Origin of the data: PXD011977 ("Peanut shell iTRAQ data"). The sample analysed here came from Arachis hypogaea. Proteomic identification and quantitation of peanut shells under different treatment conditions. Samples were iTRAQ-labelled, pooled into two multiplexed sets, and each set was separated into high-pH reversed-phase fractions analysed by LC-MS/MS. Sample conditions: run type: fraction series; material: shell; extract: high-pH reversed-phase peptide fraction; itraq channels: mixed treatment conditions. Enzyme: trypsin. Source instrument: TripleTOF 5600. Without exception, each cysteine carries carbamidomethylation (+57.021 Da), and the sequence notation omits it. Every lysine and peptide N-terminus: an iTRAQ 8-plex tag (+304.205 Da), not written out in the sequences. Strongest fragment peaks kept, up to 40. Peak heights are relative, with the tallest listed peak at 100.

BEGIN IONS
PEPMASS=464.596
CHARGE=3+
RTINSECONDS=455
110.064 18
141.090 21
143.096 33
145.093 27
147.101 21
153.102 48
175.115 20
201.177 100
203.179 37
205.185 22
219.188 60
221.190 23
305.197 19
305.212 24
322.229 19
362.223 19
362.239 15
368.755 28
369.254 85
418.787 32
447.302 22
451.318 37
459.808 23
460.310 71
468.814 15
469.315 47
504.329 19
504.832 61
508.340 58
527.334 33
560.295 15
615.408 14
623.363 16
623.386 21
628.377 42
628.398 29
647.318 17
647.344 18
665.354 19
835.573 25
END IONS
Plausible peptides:
- GESSVTGPVVR - good, 90%
Calculated mass: 1390.7723 Da | Intensity explained: 11% | Bond coverage: 3 of 10 | Source protein: Protein disulfide-isomerase (Ahy_A07g033739, A0A445C9Y8) | Protein positions: 208-218
Annotation:
mz,ion
628.377,y_6
527.334,y_5
305.212,intact tag
647.318,b_4-H2O
362.239,b_1
560.295,b_3-H2O